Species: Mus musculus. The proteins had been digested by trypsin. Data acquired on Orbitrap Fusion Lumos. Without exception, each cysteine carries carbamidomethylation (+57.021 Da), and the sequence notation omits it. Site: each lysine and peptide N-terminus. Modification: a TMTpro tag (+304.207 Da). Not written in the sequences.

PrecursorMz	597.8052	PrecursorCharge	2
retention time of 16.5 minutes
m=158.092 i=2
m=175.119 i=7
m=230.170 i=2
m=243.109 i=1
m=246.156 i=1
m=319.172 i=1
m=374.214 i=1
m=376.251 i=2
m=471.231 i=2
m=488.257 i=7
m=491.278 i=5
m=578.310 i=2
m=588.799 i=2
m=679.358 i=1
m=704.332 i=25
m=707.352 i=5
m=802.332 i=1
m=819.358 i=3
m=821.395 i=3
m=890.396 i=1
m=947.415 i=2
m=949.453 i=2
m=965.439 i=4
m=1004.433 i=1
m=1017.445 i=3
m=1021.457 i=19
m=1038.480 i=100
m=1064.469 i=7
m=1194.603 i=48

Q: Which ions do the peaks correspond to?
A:
1194.603 → prec
704.332 → y6
175.119 → y1
488.257 → y4
491.278 → b2
707.352 → b4
819.358 → y7
821.395 → b5
578.310 → b3
376.251 → b1
158.092 → y1-NH3
471.231 → y4-NH3
949.453 → b6
588.799 → prec-H2O^2+
246.156 → y2
679.358 → a4
802.332 → y7-NH3
374.214 → y3

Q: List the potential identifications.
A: ADSENQAR (99%)

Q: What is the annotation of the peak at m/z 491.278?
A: Peak m/z 491.278 -> b2: the first 2 residues (AD), charge 1+.

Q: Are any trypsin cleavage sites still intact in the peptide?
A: None present.

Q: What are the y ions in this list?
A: y1, y2, y3, y4, y6 and y7.